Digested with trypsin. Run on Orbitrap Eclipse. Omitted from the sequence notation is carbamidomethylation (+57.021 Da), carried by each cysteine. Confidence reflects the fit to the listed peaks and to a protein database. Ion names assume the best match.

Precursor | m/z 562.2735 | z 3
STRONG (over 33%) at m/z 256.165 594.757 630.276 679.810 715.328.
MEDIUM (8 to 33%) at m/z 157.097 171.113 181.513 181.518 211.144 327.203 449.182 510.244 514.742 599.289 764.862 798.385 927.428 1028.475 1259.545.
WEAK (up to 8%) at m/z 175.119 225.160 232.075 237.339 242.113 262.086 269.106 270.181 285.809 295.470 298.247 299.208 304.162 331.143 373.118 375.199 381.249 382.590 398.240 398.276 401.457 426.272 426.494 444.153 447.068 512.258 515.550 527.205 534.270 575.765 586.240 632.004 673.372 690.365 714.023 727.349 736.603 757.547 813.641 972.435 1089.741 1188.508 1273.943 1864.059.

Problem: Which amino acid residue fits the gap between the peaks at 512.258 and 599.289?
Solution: Gap of 87.031 observed, consistent with residue mass 87.032 for serine (S).

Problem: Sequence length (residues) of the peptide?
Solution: Length: 16 residues.

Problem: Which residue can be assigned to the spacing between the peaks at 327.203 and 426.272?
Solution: Difference 99.069, in line with valine (V) (residue mass 99.068).

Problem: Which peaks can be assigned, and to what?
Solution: 175.119 y1, 304.162 y2, 375.199 y3, 512.258 y4, 599.289 y5, 727.349 y6, 798.385 y7, 927.428 y8, 1028.475 y9, 514.742 y9++, 1188.508 y10, 594.757 y10++, 1259.545 y11, 630.276 y11++, 679.810 y12++, 715.328 y13++, 764.862 y14++, 510.244 y14+++, 157.097 b2, 256.165 b3, 327.203 b4, 426.272 b5, 586.240 y10-NH3++, 299.208 a4, 398.276 a5, 171.113 internal VA, 232.075 internal AC, 262.086 internal CT, 270.181 internal VVA, 331.143 internal VAC

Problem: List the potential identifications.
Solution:
1) GVVAVACTEAQSHAER: 99%